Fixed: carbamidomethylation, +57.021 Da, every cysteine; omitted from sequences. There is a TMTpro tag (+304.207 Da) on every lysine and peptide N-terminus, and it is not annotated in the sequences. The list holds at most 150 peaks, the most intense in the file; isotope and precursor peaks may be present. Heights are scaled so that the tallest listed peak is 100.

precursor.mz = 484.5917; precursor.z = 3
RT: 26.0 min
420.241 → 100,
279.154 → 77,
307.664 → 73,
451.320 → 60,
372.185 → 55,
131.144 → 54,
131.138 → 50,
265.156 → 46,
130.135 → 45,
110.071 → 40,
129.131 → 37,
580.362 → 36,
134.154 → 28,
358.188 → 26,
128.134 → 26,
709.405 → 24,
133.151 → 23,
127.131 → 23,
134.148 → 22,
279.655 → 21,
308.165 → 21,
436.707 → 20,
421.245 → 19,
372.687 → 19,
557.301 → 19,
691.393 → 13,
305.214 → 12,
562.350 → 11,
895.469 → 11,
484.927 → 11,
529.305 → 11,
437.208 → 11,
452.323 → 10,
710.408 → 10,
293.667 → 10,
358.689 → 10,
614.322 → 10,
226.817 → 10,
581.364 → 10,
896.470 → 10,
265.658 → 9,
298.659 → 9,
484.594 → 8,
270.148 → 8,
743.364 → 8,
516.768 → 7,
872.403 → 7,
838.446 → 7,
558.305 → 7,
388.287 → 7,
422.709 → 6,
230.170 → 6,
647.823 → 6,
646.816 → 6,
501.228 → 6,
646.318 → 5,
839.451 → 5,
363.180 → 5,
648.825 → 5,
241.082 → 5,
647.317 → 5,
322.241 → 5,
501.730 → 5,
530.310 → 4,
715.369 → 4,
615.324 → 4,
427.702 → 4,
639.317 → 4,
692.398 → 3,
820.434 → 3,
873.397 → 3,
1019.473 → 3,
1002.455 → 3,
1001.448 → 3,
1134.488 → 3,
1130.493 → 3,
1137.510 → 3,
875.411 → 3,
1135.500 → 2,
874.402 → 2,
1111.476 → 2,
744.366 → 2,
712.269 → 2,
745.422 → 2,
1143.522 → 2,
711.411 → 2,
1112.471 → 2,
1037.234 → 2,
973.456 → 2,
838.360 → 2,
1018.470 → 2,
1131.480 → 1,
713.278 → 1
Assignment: DHGEEEK
Estimated probability: 99%
Formula: C49[13C]14H100N12[15N]4O22; Monoisotopic mass: 1450.7549 Da; Bond coverage: 6 of 6; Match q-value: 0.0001; From protein: DUF3108 domain-containing protein (Bd1501, Q6MMX2); Taxon: Bdellovibrio bacteriovorus; Residues whose order the peaks leave open: none
Ions assigned:
110.071 imm(H)
127.131 reporter
128.134 reporter
129.131 reporter
130.135 reporter
131.138 reporter
131.144 reporter
133.151 reporter
134.148 reporter
134.154 reporter
270.148 b2-18^2
279.154 b2^2
279.655 b2^2 iso1
298.659 b3-18^2
305.214 cleaved tag
307.664 b3^2
308.165 b3^2 iso1
363.180 b4-18^2
372.185 b4^2
372.687 b4^2 iso1
420.241 b1
421.245 b1 iso1
427.702 b5-18^2
436.707 b5^2
437.208 b5^2 iso1
451.320 y1
452.323 y1 iso1
484.594 p^3
484.927 p^3 iso1
501.228 b6^2
501.730 b6^2 iso1
516.768 y6^2
529.305 a2
530.310 a2 iso1
557.301 b2
558.305 b2 iso1
562.350 y2-18
580.362 y2
581.364 y2 iso1
614.322 b3
615.324 b3 iso1
691.393 y3-18
692.398 y3-18 iso1
709.405 y3
710.408 y3 iso1
711.411 y3 iso2
715.369 a4
743.364 b4
744.366 b4 iso1
820.434 y4-18
838.446 y4
839.451 y4 iso1
872.403 b5
895.469 y5
896.470 y5 iso1
973.456 a6
1001.448 b6
1002.455 b6 iso1

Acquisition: The sample under study is from Bdellovibrio bacteriovorus HD100. Conditions of this sample: strain: HD100 and K-12 MG1655; material: cell pellet; genotype: wild type; medium: Ca/HEPES buffer. Digested with trypsin. MS instrument: Orbitrap Fusion Lumos.